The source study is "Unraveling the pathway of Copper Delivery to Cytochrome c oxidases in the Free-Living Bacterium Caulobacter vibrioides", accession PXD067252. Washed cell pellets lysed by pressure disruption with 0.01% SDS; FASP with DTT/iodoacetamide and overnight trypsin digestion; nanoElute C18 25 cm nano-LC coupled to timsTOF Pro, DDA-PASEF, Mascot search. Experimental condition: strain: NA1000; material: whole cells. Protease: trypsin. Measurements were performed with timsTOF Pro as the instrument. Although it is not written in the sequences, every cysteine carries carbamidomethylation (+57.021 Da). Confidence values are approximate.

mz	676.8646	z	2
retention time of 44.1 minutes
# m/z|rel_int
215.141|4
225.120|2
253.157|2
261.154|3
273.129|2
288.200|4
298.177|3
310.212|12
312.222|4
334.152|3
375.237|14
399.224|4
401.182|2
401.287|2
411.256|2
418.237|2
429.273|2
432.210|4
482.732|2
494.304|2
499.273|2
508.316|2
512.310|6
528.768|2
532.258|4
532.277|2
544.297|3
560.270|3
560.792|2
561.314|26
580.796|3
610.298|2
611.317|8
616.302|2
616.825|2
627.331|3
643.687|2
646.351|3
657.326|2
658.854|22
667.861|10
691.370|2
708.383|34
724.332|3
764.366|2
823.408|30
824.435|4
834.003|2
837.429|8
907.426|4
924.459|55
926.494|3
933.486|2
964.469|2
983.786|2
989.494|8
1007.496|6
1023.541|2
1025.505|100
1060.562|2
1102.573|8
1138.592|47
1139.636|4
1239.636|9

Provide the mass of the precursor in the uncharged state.
1351.715 Da, obtained as 2 × (m/z − 1.00728).

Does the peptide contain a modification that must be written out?
No, none.

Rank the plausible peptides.
LTLTTDFWSIR [secure]

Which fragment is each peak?
288.200 y2 +IR; 375.237 y3 +S; 561.314 y4 +W; 708.383 y5 +F; 823.408 y6 +D; 924.459 y7 +T; 1025.505 y8 +T; 1138.592 y9 +L; 1239.636 y10 +T; 215.141 b2 +LT; 429.273 b4 +LT; 907.426 y7-17; 1007.496 y8-18; 560.792 y9-18^2+; 611.317 y10-18^2+; 310.212 b3-18; 411.256 b4-18; 512.310 b5-18; 627.331 b6-18; 667.861 precursor-18^2+

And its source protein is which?
TonB-dependent outer membrane receptor (CCNA_01034, A0A0H3C8G9), residues 849 to 859.